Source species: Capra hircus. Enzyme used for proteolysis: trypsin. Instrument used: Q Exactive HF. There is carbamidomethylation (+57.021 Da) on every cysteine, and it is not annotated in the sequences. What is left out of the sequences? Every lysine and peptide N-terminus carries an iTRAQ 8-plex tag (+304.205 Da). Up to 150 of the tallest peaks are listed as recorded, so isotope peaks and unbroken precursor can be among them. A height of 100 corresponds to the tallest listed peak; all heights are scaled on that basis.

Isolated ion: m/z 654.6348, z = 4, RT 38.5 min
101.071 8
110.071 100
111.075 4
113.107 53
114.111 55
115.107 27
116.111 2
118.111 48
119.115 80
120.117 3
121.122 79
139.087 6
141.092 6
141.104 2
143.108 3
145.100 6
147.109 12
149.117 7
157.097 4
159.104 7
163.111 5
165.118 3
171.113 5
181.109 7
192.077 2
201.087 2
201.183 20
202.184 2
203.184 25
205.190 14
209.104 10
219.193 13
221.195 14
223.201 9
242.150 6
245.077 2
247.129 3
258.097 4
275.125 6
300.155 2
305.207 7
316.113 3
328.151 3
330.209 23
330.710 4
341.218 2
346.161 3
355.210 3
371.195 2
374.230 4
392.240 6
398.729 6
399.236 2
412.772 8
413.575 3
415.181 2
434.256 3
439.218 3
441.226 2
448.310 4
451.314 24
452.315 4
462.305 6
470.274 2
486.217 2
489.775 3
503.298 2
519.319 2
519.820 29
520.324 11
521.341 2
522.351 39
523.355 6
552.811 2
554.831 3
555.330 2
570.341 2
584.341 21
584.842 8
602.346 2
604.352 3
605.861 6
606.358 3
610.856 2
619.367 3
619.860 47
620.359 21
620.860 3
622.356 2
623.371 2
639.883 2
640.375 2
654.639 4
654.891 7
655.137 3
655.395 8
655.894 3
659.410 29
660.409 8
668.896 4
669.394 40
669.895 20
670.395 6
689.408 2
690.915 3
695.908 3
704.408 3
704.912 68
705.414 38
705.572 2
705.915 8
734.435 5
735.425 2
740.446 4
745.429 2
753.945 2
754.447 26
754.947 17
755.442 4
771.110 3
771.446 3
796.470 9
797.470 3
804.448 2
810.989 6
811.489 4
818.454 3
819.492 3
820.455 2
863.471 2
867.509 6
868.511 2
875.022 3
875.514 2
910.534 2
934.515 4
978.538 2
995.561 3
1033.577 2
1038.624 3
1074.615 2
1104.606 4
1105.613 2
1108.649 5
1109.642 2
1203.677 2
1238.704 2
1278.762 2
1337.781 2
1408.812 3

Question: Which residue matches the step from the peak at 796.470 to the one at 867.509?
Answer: Spacing 71.039 -> alanine (A), residue mass 71.037.

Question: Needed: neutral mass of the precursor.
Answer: 2614.510 Da. Working: subtract the proton mass 1.00728 from the m/z, then multiply by 4.

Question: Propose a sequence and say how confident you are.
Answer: SKVDEAVAVLQAHHAK
P(correct): 0.99
Could also be: nothing close

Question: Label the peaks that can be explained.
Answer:
  451.314 y1
  522.351 y2
  659.410 y3
  330.209 y3++
  796.470 y4
  867.509 y5
  434.256 y5++
  995.561 y6
  1108.649 y7
  554.831 y7++
  604.352 y8++
  1278.762 y9
  639.883 y9++
  689.408 y10++
  392.240 b1
  412.772 b2++
  462.305 b3++
  1038.624 b4
  519.820 b4++
  584.341 b5++
  1238.704 b6
  619.860 b6++
  1337.781 b7
  669.394 b7++
  1408.812 b8
  704.912 b8++
  754.447 b9++
  810.989 b10++
  875.022 b11++
  910.534 b12++
  978.538 y6-NH3
  489.775 y6-NH3++
  610.856 b6-H2O++
  695.908 b8-H2O++
  745.429 b9-H2O++
  1074.615 b15-NH3++
  654.639 prec++++
  171.113 internal AV
  181.109 internal AH-CO
  201.087 internal EA
  209.104 internal AH
  242.150 internal LQ
  245.077 internal DE
  247.129 internal HH-CO
  275.125 internal HH
  300.155 internal EAV
  316.113 internal DEA
  341.218 internal VLQ
  346.161 internal AHH
  415.181 internal VDEA
  101.071 imm Q
  110.071 imm H
  113.107 tag reporter
  114.111 tag reporter
  115.107 tag reporter
  116.111 tag reporter
  118.111 tag reporter
  119.115 tag reporter
  120.117 tag reporter
  121.122 tag reporter
  111.075 imm H isotope
  330.710 y3++ isotope
  452.315 y1 isotope
  520.324 b4++ isotope
  523.355 y2 isotope
  555.330 y7++ isotope
  584.842 b5++ isotope
  620.359 b6++ isotope
  620.860 b6++ 2nd isotope
  654.891 prec++++ isotope
  655.137 prec++++ 2nd isotope
  660.409 y3 isotope
  669.895 b7++ isotope
  670.395 b7++ 2nd isotope
  705.414 b8++ isotope
  705.915 b8++ 2nd isotope
  754.947 b9++ isotope
  755.442 b9++ 2nd isotope
  797.470 y4 isotope
  811.489 b10++ isotope
  868.511 y5 isotope

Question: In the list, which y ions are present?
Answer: y1, y2, y3, y4, y5, y6, y7, y8, y9 and y10.

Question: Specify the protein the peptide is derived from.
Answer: Polyadenylate-binding protein (PABPC4, A0A452F9K1), residues 630 to 645; it is shared, with other genes numbering 2.

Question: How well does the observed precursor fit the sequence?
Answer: The m/z calculates to 654.6404, so the error is -8.5 ppm.